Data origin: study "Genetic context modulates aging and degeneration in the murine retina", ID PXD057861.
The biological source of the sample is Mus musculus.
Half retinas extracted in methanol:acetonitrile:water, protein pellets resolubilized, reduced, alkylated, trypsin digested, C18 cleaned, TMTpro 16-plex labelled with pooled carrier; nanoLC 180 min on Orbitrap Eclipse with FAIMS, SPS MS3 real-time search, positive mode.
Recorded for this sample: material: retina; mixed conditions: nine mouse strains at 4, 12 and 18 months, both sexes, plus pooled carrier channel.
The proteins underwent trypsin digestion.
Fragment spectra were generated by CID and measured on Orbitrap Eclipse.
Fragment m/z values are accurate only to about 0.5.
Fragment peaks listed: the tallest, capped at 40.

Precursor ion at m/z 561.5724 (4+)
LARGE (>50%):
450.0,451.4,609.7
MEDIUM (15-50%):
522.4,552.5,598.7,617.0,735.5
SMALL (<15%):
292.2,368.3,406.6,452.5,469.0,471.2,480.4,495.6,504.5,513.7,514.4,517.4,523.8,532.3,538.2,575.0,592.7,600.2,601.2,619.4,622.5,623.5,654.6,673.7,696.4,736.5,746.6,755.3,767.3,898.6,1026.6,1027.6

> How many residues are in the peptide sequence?
Length: 15 residues.

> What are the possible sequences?
[TMTpro]-FAVLYQPLAGNDQAK[TMTpro]
Estimated confidence: 0.99

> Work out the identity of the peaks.
y1 at 451.4 | y2 at 522.4 | y6(2+) at 469.0 | y9(2+) at 609.7 | y10(2+) at 673.7 | y11(2+) at 755.3 | b3 at 622.5 | b4 at 735.5 | b4(2+) at 368.3 | b5 at 898.6 | b5(2+) at 450.0 | b6 at 1026.6 | b9(2+) at 654.6 | y1 13C at 452.5 | b3 13C at 623.5 | b4 13C at 736.5 | b6 13C at 1027.6

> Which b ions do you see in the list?
b3, b4, b5, b6 and b9.

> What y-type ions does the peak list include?
y1, y2, y6, y9, y10 and y11.

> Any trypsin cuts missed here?
None were missed.

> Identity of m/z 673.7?
That peak, m/z 673.7, is y10(2+): the last 10 residues (QPLAGNDQAK), charge 2+.